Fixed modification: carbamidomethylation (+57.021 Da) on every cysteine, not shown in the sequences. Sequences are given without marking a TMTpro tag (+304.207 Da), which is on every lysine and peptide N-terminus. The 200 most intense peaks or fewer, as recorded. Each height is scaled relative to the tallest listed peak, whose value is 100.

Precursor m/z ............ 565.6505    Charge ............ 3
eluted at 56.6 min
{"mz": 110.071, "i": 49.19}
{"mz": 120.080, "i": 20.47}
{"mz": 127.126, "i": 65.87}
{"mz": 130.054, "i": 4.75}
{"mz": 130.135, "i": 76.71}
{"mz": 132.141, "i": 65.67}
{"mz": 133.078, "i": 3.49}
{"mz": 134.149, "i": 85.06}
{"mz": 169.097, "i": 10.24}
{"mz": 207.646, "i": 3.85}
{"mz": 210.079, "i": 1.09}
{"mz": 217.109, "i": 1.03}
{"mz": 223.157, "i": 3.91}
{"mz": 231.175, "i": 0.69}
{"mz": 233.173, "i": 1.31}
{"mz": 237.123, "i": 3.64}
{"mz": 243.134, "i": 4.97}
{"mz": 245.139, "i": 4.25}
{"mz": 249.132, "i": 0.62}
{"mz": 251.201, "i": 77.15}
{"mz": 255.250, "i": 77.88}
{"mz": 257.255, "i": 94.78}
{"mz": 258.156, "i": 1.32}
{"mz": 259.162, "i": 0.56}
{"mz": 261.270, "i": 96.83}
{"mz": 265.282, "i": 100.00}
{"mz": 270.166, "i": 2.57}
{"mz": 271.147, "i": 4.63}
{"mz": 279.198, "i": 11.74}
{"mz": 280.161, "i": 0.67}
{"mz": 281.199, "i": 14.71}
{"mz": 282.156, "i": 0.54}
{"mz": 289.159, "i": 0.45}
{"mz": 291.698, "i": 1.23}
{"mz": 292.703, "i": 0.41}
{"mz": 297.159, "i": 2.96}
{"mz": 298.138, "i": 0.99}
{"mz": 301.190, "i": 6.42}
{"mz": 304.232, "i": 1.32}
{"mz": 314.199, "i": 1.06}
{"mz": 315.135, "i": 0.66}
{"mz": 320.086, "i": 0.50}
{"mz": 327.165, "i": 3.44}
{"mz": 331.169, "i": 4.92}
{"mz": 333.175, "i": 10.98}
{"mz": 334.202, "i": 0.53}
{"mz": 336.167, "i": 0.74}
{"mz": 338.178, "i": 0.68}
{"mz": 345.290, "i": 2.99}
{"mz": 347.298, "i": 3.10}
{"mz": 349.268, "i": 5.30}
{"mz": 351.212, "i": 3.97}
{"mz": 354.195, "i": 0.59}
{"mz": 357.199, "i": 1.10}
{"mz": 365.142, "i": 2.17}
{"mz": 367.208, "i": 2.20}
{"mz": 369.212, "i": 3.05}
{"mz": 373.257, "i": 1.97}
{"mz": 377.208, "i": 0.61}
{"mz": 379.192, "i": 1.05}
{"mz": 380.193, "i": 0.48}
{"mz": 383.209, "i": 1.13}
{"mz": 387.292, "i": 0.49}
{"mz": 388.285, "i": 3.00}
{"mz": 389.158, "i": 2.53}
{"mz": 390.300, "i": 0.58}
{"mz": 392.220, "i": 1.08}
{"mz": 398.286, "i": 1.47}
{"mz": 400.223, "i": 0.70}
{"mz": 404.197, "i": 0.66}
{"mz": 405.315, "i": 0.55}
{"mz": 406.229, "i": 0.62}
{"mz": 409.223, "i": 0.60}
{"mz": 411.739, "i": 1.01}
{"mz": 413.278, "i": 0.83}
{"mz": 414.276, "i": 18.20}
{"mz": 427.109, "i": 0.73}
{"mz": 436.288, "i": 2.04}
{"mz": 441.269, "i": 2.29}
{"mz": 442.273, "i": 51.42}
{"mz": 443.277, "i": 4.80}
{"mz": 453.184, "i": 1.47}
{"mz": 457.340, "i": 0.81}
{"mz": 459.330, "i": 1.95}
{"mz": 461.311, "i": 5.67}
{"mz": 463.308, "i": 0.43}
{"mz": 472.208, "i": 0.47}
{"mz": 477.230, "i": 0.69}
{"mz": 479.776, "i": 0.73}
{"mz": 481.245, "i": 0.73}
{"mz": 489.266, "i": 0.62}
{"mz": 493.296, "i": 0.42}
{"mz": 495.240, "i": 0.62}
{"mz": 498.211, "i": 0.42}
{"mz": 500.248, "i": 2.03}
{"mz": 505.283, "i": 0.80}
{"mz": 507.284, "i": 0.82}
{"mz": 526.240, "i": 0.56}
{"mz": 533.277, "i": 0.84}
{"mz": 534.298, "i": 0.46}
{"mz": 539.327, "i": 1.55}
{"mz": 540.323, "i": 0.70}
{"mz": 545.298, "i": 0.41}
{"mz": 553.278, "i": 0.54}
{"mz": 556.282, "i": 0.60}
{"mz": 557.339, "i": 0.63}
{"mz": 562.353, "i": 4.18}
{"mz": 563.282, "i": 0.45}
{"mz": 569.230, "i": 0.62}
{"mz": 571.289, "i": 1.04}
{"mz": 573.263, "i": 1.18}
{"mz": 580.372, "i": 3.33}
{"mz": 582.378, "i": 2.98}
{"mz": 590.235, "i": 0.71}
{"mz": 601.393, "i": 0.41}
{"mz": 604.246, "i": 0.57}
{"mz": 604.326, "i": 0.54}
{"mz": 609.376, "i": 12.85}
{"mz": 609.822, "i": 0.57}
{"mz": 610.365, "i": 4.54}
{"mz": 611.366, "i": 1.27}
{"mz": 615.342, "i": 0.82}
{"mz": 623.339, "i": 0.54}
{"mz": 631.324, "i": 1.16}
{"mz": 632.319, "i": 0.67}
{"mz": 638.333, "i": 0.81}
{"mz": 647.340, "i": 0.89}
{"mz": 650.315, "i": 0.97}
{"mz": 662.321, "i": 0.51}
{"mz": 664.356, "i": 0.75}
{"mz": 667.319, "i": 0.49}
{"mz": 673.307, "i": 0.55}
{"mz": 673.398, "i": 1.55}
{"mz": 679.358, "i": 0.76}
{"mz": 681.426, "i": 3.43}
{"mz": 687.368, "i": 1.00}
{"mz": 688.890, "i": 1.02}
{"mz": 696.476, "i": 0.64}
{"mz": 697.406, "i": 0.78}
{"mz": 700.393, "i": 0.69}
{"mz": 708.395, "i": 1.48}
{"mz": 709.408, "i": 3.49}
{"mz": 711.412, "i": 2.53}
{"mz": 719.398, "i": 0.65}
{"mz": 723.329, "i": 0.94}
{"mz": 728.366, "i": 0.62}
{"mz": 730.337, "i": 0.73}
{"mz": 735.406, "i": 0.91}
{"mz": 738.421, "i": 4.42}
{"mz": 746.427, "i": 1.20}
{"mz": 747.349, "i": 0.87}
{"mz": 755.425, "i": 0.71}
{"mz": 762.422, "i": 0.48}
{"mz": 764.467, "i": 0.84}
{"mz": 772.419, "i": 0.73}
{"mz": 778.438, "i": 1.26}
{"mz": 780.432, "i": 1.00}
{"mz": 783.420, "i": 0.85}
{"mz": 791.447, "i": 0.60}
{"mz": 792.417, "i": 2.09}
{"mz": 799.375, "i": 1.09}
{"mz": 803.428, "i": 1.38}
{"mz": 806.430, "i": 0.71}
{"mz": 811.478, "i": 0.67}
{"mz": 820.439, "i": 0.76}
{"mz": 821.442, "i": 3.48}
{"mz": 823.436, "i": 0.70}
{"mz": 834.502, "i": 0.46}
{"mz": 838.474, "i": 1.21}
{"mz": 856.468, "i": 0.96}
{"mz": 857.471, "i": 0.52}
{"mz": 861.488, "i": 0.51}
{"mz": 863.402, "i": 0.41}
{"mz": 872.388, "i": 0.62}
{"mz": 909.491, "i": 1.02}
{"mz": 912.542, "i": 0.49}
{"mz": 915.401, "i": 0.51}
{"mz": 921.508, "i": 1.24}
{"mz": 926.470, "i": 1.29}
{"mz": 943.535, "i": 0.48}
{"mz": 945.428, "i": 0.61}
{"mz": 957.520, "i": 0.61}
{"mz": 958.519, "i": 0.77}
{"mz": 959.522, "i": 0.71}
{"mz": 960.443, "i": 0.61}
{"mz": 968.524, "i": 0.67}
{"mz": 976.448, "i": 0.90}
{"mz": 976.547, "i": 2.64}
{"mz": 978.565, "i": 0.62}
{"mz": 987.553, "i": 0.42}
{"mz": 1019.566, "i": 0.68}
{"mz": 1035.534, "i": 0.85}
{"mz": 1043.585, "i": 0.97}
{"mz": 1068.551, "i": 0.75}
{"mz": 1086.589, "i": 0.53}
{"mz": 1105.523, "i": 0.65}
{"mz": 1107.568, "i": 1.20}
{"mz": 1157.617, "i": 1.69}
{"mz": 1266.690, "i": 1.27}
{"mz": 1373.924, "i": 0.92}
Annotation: 709.408 y3, 856.468 y4, 957.520 y5, 442.273 b1, 539.327 b2, 270.166 b2(2+), 610.365 b3, 738.421 b4, 838.474 y4-H2O, 1068.551 y6-NH3, 968.524 b6-H2O, 414.276 a1, 110.071 immonium H, 120.080 immonium F, 127.126 reporter, 130.135 reporter, 132.141 reporter, 134.149 reporter, 443.277 b1 iso1, 611.366 b3 iso1, 857.471 y4 iso1
Peptide matches:
- HPAQTFKEE (90%)
PTMs: only the fixed ones
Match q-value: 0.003
Species: Cricetulus griseus
Observed mass: 1693.930 Da
Order not shown by the fragments: K7-E9

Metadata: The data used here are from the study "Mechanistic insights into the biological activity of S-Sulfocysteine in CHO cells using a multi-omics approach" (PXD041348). The biological source of the sample is Cricetulus griseus. Sample conditions: run type: fraction series; strain: CHO-K1 GS; material: cells; extract: tryptic peptides, high pH reversed-phase fraction; fraction: fraction 2. Digestion of the proteins employed trypsin. These spectra were measured on timsTOF Pro.